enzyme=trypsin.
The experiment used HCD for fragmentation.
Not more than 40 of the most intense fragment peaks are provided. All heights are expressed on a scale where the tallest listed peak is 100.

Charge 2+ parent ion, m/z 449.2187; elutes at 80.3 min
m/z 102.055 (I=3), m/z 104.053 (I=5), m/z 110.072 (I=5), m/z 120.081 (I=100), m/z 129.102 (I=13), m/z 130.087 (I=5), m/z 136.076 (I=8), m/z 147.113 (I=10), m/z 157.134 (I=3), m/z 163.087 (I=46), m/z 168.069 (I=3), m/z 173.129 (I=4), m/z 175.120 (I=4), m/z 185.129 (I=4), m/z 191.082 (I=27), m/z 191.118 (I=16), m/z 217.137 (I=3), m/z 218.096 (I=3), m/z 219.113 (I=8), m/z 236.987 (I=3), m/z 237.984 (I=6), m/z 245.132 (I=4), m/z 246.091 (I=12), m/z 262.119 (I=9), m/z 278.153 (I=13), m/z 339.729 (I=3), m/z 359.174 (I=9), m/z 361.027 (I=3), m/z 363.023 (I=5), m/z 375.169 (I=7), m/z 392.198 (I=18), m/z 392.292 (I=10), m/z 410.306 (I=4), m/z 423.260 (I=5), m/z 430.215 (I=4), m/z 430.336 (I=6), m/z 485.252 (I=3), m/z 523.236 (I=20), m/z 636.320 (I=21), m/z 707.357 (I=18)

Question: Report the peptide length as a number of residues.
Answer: A total of 7 residues.

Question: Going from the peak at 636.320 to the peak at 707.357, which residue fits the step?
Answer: Gap: 71.037 | Match: alanine (A) | Residue mass: 71.037

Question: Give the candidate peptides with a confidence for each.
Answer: {"[+43.0058]-FALMNMK": "99%"}

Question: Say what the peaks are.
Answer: [(147.113, "y1"), (278.153, "y2"), (392.198, "y3"), (523.236, "y4"), (636.320, "y5"), (707.357, "y6"), (191.082, "b1"), (262.119, "b2"), (129.102, "y1-H2O"), (130.087, "y1-NH3"), (375.169, "y3-NH3"), (163.087, "a1"), (157.134, "internal AL-CO"), (185.129, "internal AL"), (217.137, "internal LM-CO"), (218.096, "internal MN-CO"), (245.132, "internal LM"), (246.091, "internal MN"), (359.174, "internal LMN"), (430.215, "internal ALMN"), (104.053, "imm. M"), (120.081, "imm. F")]

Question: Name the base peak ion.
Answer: m/z: 120.081 | Ion: imm. F | Description: the immonium ion of phenylalanine

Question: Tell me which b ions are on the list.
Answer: b1 and b2.

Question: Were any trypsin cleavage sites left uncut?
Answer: No site was missed.

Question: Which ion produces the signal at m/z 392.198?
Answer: At m/z 392.198: y3, corresponding to the last 3 residues (NMK), charge 1+.